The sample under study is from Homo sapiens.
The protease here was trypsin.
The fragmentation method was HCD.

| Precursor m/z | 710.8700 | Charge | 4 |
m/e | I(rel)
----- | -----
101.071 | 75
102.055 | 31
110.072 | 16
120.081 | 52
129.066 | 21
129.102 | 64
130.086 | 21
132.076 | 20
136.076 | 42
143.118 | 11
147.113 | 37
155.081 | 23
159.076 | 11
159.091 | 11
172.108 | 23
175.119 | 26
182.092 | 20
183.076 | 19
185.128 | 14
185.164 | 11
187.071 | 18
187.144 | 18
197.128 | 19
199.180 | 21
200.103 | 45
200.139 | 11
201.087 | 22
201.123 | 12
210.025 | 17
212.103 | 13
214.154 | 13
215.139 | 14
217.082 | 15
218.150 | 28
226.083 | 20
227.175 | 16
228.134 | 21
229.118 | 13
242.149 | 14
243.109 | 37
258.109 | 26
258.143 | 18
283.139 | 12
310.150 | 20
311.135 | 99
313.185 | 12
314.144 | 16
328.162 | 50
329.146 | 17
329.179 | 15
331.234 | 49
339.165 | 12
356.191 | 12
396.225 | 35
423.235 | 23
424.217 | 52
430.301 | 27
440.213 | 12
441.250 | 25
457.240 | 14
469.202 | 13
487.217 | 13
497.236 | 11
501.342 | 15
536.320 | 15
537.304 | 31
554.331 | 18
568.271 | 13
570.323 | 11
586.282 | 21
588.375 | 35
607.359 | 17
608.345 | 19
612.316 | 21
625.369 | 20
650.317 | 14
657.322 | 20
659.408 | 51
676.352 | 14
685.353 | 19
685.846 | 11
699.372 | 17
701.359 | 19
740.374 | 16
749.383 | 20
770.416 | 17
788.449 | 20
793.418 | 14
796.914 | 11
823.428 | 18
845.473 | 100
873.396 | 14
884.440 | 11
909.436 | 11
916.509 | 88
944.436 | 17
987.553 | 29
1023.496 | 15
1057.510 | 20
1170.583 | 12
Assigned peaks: 147.113 (y_1 +K), 218.150 (y_2 +A), 331.234 (y_3 +L), 430.301 (y_4 +V), 501.342 (y_5 +A), 588.375 (y_6 +S), 659.408 (y_7 +A), 788.449 (y_8 +E), 845.473 (y_9 +G), 423.235 (y_9(2+)), 916.509 (y_10 +A), 987.553 (y_11 +A), 200.103 (b_2 +QA), 328.162 (b_3 +Q), 441.250 (b_4 +I), 554.331 (b_5 +L), 625.369 (b_6 +A), 685.353 (b_13(2+)), 749.383 (b_14(2+) +Q), 1170.583 (b_23(2+)), 129.102 (y_1-H2O), 130.086 (y_1-NH3), 200.139 (y_2-H2O), 201.123 (y_2-NH3), 182.092 (b_2-H2O), 183.076 (b_2-NH3), 310.150 (b_3-H2O), 311.135 (b_3-NH3), 424.217 (b_4-NH3), 536.320 (b_5-H2O), 537.304 (b_5-NH3), 607.359 (b_6-H2O), 608.345 (b_6-NH3), 823.428 (b_8-H2O), 612.316 (b_12-NH3(2+)), 676.352 (b_13-H2O(2+)), 740.374 (b_14-H2O(2+)), 796.914 (b_15-H2O(2+)), 101.071 (a_1), 172.108 (a_2), 129.066 (internal-AG), 159.076 (internal-AS), 185.128 (internal-LA), 187.071 (internal-GE), 199.180 (internal-IL-CO), 201.087 (internal-EA), 214.154 (internal-QI-CO), 217.082 (internal-SE), 227.175 (internal-IL), 229.118 (internal-IN[Deamidated]), 242.149 (internal-QI), 258.109 (internal-EQ), 258.143 (internal-EK), 313.185 (internal-AQI), 329.146 (internal-AEQ), 329.179 (internal-AEK), 457.240 (internal-KAEQ), 102.055 (immonium E)
Peptide call: QAQILASEAEKAEQIN[Deamidated]QAAGEASAVLAK [0.60]; alternatively QAQILASEAEKAEQINQ[Deamidated]AAGEASAVLAK [0.30]; alternatively QAQILASEAEKAEQ[Deamidated]INQAAGEASAVLAK [0.05]